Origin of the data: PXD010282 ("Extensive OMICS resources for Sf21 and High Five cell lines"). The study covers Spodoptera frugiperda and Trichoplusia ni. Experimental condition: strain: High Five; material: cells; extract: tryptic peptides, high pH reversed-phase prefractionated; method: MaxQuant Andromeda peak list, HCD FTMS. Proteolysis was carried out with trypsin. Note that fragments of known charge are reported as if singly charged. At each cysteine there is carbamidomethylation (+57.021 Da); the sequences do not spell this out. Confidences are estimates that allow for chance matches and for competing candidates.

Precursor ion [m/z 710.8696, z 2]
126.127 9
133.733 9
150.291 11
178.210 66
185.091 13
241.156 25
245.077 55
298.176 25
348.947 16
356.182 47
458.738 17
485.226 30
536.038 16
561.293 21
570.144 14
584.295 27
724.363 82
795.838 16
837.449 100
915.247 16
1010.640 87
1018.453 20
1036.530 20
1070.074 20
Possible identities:
1. [Formyl]-LVDEVIYEVTGR 0.90
Mods: formylation on the N-terminus
Monoisotopic mass: 1419.7246 Da
Bond coverage: 5 of 11
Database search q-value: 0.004
Observed mass: 1419.725 Da
Residues whose order the peaks leave open: L1-V2, Y7-R12
Peak annotations:
mz,ion
724.36,y6
837.45,y7 +I
241.16,b2 +[Formyl]-LV
356.18,b3 +D
485.23,b4 +E
584.30,b5 +V
245.08,internal DE